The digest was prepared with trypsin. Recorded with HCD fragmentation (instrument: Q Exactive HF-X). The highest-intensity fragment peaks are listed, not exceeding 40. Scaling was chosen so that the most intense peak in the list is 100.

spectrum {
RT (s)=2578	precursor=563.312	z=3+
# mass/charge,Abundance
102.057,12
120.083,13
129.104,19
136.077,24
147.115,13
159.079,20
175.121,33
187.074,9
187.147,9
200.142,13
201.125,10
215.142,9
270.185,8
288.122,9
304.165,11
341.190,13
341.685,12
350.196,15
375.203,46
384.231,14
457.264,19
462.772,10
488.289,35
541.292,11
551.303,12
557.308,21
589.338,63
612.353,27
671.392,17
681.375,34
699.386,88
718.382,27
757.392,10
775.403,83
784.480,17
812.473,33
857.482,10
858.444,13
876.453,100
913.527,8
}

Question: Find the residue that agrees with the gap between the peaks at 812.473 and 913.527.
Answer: The interval measures 101.054 and matches threonine (T), residue mass 101.048.

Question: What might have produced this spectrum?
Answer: IRDINSLTGETLAER (prob. 0.99)

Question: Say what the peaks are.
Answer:
175.121	y1
304.165	y2
375.203	y3
488.289	y4
589.338	y5
718.382	y6
775.403	y7
876.453	y8
612.353	b5
699.386	b6
350.196	b6^2
812.473	b7
913.527	b8
457.264	b8^2
858.444	y8-H2O
681.375	b6-H2O
341.190	b6-H2O^2
341.685	b6-NH3^2
541.292	b10-H2O^2
671.392	a6
784.480	a7
557.308	precursor-H2O^3
159.079	int TG
187.074	int GE
187.147	int LT-CO
201.125	int SL
215.142	int LT
288.122	int TGE
102.057	Imm-E